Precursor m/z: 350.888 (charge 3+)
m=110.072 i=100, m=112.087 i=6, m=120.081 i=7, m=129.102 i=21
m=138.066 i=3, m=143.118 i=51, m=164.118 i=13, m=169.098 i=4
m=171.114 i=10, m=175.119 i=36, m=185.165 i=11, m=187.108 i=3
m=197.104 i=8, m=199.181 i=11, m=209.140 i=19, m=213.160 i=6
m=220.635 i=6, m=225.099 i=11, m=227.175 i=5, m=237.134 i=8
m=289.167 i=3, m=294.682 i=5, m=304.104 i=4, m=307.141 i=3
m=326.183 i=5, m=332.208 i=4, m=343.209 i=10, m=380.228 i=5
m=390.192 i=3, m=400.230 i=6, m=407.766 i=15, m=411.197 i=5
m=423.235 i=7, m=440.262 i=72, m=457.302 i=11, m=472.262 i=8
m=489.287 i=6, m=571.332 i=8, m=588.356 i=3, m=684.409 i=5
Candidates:
#1 HVLIVASRR - 99%
Chemical formula: C46H83N17O11
Theoretical neutral mass: 1049.6458 Da
Backbone bonds with an ion: 5 of 8
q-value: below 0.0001
From protein: Small ribosomal subunit protein eS7 (crp-15, O43105)
Location: 95-103
Stretches of unproven order: A6-R8
Identified fragments:
110.072,imm(H)
112.087,imm(R-NH3)
143.118,internal-VA-CO
171.114,internal-VA
175.119,y1
185.165,internal-VL-CO
199.181,internal-LI-CO
209.140,a2
213.160,internal-VL
227.175,internal-LI
237.134,b2
294.682,y5++
332.208,b3-H2O
407.766,y7++
457.302,y8++
472.262,y4-NH3
489.287,y4
571.332,y5-NH3
588.356,y5
684.409,y6-NH3

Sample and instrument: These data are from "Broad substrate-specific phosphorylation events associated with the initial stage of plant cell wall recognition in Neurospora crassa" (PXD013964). Biological source: Neurospora crassa. Experimental condition: strain: FGSC 2489; genotype: wild type; medium: Vogel's salts, pre-grown on 2% sucrose; treatment: D-galacturonic acid + L-rhamnose; dose: 1 mM each; time: 2 minute. Digestion protease: trypsin. Acquisition was done on Q Exactive.